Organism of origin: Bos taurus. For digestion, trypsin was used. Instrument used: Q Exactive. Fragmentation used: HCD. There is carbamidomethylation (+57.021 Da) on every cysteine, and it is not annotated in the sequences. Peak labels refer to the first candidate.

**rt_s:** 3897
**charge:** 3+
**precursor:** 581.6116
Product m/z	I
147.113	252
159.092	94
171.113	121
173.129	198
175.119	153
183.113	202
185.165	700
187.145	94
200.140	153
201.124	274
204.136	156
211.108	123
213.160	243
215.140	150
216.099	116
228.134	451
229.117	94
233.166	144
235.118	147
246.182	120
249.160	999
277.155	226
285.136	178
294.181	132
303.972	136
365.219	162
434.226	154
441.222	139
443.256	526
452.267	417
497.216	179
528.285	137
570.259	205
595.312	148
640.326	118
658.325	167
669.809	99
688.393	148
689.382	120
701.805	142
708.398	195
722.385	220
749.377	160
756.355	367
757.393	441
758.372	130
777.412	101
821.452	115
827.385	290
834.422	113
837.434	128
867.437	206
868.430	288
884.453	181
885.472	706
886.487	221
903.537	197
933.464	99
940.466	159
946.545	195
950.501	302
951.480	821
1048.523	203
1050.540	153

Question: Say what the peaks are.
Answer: 175.119 [y1 +R] | 441.222 [y3 +HE] | 570.259 [y4 +E] | 756.355 [y5 +W] | 827.385 [y6 +A] | 940.466 [y7 +L] | 701.805 [y11²⁺] | 228.134 [b2 +IN] | 669.809 [y11-CH4SO²⁺] | 211.108 [b2-NH3] | 200.140 [a2] | 159.092 [immonium W]

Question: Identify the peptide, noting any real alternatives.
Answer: INLAEDM[+15.9949]LAWEHER
Chance of being right: 99%